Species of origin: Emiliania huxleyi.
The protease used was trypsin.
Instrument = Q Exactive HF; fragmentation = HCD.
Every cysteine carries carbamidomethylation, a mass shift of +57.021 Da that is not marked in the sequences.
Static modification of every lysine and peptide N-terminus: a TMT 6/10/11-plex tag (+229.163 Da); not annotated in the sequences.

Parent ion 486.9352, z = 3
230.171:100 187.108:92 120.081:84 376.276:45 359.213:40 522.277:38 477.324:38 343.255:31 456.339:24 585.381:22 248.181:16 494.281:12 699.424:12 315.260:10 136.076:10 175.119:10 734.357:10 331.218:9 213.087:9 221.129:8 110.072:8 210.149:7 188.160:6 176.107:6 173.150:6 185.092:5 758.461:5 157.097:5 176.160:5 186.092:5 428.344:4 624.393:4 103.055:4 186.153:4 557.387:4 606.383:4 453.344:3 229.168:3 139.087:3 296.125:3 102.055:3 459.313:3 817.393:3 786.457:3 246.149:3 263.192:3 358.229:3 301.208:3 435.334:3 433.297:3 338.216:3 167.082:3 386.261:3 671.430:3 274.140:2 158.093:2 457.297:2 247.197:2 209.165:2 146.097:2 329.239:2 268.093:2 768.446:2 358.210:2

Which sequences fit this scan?
1) EYPDTFTK [99%]

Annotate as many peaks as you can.
y1 376.276
y2 477.324
y3 624.393
b1 359.213
b2 522.277
b4 734.357
y2-H2O 459.313
y3-H2O 606.383
b5-H2O 817.393
a1 331.218
a2 494.281
Imm-E 102.055
Imm-F 120.081
Imm-Y 136.076
intact tag 230.171

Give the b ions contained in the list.
b1, b2 and b4.

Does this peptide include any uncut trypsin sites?
There are none.

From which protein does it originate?
phosphopyruvate hydratase (ENO1, R1ELY8), residues 13 to 20; the same sequence is also encoded elsewhere (other genes: 1).